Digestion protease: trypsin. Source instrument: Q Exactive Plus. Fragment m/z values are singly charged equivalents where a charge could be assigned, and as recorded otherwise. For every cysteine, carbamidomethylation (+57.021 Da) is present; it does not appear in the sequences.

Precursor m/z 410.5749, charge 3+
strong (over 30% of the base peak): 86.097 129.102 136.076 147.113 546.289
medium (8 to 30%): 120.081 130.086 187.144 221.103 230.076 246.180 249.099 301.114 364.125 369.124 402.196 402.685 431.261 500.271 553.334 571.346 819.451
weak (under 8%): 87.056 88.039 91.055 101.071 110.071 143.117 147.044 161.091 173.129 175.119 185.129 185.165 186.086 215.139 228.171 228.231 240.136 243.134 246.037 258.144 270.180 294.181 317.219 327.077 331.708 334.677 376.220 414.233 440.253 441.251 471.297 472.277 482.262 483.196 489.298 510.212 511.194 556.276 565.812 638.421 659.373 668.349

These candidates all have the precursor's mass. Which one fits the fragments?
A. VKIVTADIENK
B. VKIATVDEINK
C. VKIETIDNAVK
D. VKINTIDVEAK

Candidate C.

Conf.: high
Peak identities: 147.113 is y1, 246.180 is y2, 317.219 is y3, 431.261 is y4, 546.289 is y5, 659.373 is y6, 228.171 is b2, 571.346 is b5, 129.102 is y1-H2O, 130.086 is y1-NH3, 414.233 is y4-NH3, 553.334 is b5-H2O, 186.086 is int. NA, 187.144 is int. TI-CO, 215.139 is int. TI, 230.076 is int. DN, 243.134 is int. IE, 301.114 is int. DNA, 472.277 is int. KIET, 86.097 is imm(L/I), 87.056 is imm(N), 88.039 is imm(D)